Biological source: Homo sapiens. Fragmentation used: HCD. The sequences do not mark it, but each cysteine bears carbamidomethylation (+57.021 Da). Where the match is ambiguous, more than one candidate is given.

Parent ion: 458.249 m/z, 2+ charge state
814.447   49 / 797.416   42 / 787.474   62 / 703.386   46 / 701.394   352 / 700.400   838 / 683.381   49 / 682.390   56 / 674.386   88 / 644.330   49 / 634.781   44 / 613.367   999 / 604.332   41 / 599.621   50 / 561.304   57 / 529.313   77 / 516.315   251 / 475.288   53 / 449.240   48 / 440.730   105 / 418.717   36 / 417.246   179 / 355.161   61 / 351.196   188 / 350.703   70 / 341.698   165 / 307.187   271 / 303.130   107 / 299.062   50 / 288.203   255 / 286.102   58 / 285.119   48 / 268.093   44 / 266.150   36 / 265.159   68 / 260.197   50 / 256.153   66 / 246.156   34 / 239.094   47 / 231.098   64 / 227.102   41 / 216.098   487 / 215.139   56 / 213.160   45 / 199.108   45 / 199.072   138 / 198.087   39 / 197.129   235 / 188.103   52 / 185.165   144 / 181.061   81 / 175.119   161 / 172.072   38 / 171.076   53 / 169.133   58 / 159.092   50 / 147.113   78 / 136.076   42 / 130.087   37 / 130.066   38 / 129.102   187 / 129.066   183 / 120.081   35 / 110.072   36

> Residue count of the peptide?
Residue count: 8.

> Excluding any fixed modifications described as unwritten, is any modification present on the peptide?
None to report.

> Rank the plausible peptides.
TNSPVELR (prob. 99%)

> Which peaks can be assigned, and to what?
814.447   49 y7 / 797.416   42 y7-NH3 / 787.474   62 unknown / 703.386   46 unknown / 701.394   352 unknown / 700.400   838 y6 / 683.381   49 unknown / 682.390   56 y6-H2O / 674.386   88 unknown / 644.330   49 unknown / 634.781   44 unknown / 613.367   999 y5 / 604.332   41 unknown / 599.621   50 unknown / 561.304   57 unknown / 529.313   77 unknown / 516.315   251 y4 / 475.288   53 unknown / 449.240   48 parent-H2O++ / 440.730   105 unknown / 418.717   36 unknown / 417.246   179 y3 / 355.161   61 unknown / 351.196   188 unknown / 350.703   70 y6++ / 341.698   165 y6-H2O++ / 307.187   271 y5++ / 303.130   107 b3 / 299.062   50 unknown / 288.203   255 y2 / 286.102   58 b3-NH3 / 285.119   48 b3-H2O / 268.093   44 unknown / 266.150   36 unknown / 265.159   68 unknown / 260.197   50 unknown / 256.153   66 unknown / 246.156   34 unknown / 239.094   47 unknown / 231.098   64 unknown / 227.102   41 unknown / 216.098   487 b2 / 215.139   56 unknown / 213.160   45 unknown / 199.108   45 unknown / 199.072   138 b2-NH3 / 198.087   39 b2-H2O / 197.129   235 int(PV) / 188.103   52 a2 / 185.165   144 unknown / 181.061   81 unknown / 175.119   161 y1 / 172.072   38 unknown / 171.076   53 unknown / 169.133   58 int(PV-CO) / 159.092   50 unknown / 147.113   78 unknown / 136.076   42 unknown / 130.087   37 unknown / 130.066   38 unknown / 129.102   187 unknown / 129.066   183 unknown / 120.081   35 unknown / 110.072   36 unknown